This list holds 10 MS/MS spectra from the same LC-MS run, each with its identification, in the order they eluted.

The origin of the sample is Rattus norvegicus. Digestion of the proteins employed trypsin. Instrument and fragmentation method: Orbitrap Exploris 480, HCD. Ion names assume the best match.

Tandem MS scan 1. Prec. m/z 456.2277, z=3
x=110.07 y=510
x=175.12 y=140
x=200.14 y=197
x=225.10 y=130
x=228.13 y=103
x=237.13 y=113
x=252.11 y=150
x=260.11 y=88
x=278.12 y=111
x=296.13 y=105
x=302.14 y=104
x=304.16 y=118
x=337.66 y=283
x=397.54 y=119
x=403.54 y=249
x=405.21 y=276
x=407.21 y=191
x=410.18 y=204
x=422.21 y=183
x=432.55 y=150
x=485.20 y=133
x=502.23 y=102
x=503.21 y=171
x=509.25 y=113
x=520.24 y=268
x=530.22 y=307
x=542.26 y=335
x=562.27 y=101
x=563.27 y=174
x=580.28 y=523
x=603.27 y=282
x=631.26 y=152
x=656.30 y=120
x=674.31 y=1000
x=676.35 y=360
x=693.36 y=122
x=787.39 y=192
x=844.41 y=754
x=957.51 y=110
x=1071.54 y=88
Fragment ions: y1 at 175.12, y2 at 304.16, y6 at 674.31, y6(2+) at 337.66, y7 at 787.39, b5 at 580.28, b6 at 693.36, y6-H2O at 656.30, b5-H2O at 562.27, int IN-CO at 200.14, int IN at 228.13, int NH at 252.11, imm. H at 110.07
Matches:
1. SINHQIESPGER | very likely, 90%

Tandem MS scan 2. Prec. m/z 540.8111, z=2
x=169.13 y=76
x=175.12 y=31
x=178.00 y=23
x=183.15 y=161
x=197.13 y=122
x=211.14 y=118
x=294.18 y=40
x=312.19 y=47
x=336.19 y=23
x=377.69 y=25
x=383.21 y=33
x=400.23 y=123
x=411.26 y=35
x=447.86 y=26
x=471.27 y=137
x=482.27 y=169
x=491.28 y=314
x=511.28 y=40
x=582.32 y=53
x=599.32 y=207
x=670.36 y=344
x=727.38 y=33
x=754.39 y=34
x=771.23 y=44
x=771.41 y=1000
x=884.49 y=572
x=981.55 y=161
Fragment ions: y1 at 175.12, y3 at 400.23, y4 at 471.27, y5 at 599.32, y6 at 670.36, y7 at 771.41, y8 at 884.49, y9 at 981.55, y9(2+) at 491.28, b2 at 197.13, b4 at 411.26, y7-NH3 at 754.39, y7-NH3(2+) at 377.69, y9-H2O(2+) at 482.27, a2 at 169.13, int PL-CO at 183.15, int PL at 211.14, int PLT-H2O at 294.18, int PLT at 312.19, int PLTAQ at 511.28, int PLTAQA at 582.32
Matches:
1. VPLTAQAPQR | near certain, 99%

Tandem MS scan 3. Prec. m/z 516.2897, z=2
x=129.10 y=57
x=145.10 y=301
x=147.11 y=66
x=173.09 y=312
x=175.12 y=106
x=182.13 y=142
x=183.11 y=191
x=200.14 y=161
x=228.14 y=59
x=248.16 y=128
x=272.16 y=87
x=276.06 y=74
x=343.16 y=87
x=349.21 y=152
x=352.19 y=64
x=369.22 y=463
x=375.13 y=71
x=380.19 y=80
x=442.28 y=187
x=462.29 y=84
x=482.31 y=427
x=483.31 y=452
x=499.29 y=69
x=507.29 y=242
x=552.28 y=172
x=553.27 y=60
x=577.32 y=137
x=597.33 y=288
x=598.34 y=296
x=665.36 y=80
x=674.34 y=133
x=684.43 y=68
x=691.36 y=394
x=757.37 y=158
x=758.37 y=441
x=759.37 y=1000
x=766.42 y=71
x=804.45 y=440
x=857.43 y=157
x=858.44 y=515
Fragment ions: y1 at 147.11, y2 at 248.16, y3 at 349.21, y4 at 462.29, y5 at 577.32, y6 at 691.36, y7 at 804.45, b2 at 228.14, y1-H2O at 129.10, y6-NH3 at 674.34, b5-H2O at 552.28, b5-NH3 at 553.27, b6-H2O at 665.36, b7-H2O at 766.42, a2 at 200.14, prec-H2O(2+) at 507.29, int LND at 343.16
Matches:
1. QVLNDLTTK | near certain, 99%
Probably co-isolated: TAVC(+57.02)DIPPR (2+), giving b2 at 173.09, y1 at 175.12, y3 at 369.22, y4 at 482.31, y5 at 597.33, y6 at 757.37

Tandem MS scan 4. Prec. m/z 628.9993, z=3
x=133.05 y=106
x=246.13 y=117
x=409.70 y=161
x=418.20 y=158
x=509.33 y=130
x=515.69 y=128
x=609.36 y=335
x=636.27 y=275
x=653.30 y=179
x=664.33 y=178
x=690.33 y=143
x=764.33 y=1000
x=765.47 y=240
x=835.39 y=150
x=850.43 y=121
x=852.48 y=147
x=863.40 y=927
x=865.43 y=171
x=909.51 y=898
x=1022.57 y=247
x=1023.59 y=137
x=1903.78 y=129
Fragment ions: y5 at 609.36, y8 at 852.48, y9 at 909.51, y10 at 1022.57, b7 at 636.27, b8 at 764.33, b9 at 863.40
Matches:
1. GAPHASDQVLGSGVTYVVK | very likely, 90%

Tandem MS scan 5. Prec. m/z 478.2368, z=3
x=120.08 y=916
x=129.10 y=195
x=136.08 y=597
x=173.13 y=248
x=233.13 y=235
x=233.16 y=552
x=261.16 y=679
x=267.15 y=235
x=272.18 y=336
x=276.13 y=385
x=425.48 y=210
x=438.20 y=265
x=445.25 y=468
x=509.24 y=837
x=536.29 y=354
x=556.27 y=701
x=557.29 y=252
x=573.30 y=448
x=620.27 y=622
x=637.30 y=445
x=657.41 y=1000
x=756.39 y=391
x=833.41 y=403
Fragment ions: y4 at 438.20, y5 at 509.24, y6 at 637.30, b2 at 261.16, b4 at 536.29, y1-H2O at 129.10, y5-CH4SO at 445.25, y6-CH4SO at 573.30, y6-NH3 at 620.27, a2 at 233.16, int FQ at 276.13, imm. F at 120.08, imm. Y at 136.08
Matches:
1. LFFQPYQAGM(+15.99)SK | very likely, 90%

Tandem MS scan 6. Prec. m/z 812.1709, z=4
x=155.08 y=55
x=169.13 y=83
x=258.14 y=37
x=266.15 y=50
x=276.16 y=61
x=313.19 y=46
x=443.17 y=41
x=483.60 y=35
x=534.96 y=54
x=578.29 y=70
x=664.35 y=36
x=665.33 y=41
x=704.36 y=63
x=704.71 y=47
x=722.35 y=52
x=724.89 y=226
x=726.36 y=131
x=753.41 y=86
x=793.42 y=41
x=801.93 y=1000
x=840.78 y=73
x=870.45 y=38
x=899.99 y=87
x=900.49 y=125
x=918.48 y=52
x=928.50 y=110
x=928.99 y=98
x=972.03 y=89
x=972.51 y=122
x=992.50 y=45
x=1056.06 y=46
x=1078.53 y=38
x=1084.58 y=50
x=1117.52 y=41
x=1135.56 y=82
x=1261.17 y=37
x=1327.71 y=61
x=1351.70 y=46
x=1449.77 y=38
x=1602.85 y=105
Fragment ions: y2 at 276.16, y8 at 870.45, y10(2+) at 578.29, y12 at 1351.70, y13(2+) at 724.89, y13(3+) at 483.60, y14(2+) at 753.41, y15 at 1602.85, y15(2+) at 801.93, y15(3+) at 534.96, y17(2+) at 899.99, y18(2+) at 928.50, y19(2+) at 972.03, y21(2+) at 1056.06, y22(2+) at 1084.58, y26(3+) at 840.78, b8 at 726.36, b12 at 1078.53, b13 at 1135.56, y2-H2O at 258.14, y15-NH3(2+) at 793.42, b13-H2O at 1117.52, int GP at 155.08, int PPA at 266.15, int ALAG at 313.19, y17(2+) M+1 at 900.49
Matches:
1. VALAGGPC(+57.02)PPASGPASGPVPGPPVERPPLATDEK | very likely, 90%

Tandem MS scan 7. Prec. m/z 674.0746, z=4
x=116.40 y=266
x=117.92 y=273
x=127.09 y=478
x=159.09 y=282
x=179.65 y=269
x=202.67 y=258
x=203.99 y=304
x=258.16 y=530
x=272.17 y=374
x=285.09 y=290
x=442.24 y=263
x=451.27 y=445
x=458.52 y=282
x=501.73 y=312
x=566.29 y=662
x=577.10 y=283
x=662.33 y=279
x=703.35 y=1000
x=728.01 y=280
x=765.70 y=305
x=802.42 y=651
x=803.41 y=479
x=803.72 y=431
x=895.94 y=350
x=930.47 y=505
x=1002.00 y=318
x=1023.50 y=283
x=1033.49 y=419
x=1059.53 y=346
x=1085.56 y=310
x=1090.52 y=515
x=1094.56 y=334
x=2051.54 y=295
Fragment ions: y3 at 451.27, y4 at 566.29, y5 at 703.35, y6 at 802.42, y7 at 930.47, y16(2+) at 1033.49, y17(2+) at 1090.52, a2 at 258.16, imm. W at 159.09
Matches:
1. VWDLNM(+15.99)ENRPVETYQVHDYLR | very likely, 90%

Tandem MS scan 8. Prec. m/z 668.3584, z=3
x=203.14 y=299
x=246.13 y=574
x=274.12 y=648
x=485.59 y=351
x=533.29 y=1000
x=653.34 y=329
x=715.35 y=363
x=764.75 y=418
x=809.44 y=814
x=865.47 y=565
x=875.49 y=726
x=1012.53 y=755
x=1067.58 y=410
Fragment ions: y5 at 533.29, y8 at 875.49, y9 at 1012.53, y15(2+) at 865.47, b2 at 274.12, a2 at 246.13
Matches:
1. LC(+57.02)LTVYQLHTLQPTSTK | very likely, 90%

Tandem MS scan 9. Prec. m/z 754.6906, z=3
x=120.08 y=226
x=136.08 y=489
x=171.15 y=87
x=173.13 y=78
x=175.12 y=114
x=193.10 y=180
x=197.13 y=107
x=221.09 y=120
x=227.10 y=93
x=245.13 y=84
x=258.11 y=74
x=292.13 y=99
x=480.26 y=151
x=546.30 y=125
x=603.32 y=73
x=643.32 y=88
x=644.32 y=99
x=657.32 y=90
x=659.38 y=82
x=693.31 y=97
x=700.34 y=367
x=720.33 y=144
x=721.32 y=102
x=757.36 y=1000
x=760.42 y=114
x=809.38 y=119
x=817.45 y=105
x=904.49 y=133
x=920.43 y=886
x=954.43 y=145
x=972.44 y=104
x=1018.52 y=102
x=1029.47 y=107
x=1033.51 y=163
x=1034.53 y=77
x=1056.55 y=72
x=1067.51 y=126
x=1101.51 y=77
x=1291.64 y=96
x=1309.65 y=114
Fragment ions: y1 at 175.12, y4 at 480.26, y5 at 643.32, y6 at 700.34, y7 at 757.36, y8 at 920.43, y9 at 1033.51, b7 at 809.38, b8 at 972.44, b9 at 1029.47, b8-H2O at 954.43, a2 at 171.15, int YG-CO at 193.10, int YG at 221.09, int GAE at 258.11, int YQ at 292.13, imm. F at 120.08, imm. Y at 136.08
Matches:
1. VVYQDGFYGAEIYGGYAAYR | near certain, 99%

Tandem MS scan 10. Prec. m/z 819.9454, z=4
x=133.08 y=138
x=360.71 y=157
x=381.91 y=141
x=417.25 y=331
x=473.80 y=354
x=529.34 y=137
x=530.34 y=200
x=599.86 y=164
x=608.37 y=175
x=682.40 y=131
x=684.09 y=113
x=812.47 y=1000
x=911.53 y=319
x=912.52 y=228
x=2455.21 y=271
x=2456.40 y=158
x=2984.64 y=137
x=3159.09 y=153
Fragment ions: y4 at 529.34, y7 at 812.47, y8 at 911.53, b6(2+) at 360.71, b7(2+) at 417.25, b8(2+) at 473.80, b9(2+) at 530.34, b11-H2O(2+) at 608.37, b12-NH3(2+) at 682.40
Matches:
1. LREHLALLLSSFLESQASQNQVGPELLQR | very likely, 90%